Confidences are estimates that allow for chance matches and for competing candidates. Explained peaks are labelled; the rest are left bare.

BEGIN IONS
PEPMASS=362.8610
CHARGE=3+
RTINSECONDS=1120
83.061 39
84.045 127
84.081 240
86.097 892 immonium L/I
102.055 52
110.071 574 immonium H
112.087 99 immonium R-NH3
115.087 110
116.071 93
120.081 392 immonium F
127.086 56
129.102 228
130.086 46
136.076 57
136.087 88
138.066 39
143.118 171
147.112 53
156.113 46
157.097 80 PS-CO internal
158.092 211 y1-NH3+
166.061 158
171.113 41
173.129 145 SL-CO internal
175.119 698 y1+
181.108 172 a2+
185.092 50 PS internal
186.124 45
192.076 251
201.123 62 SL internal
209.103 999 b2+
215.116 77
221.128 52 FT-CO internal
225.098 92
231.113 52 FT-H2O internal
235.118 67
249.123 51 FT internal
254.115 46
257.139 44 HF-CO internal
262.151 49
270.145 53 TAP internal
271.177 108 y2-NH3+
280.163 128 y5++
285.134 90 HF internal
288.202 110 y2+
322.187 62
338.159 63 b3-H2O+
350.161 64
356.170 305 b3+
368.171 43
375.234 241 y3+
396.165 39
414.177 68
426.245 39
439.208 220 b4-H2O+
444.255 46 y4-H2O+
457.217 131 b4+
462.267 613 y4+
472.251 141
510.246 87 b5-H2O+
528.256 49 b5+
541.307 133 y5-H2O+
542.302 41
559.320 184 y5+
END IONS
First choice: AHFTAPSSLR (prob. 99%)
Error: -0.6 ppm
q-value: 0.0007
Measured neutral mass: 1085.561 Da
Residues the ladder does not order: A1-H2

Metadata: The proteins were cleaved with trypsin. The fragments were produced by HCD.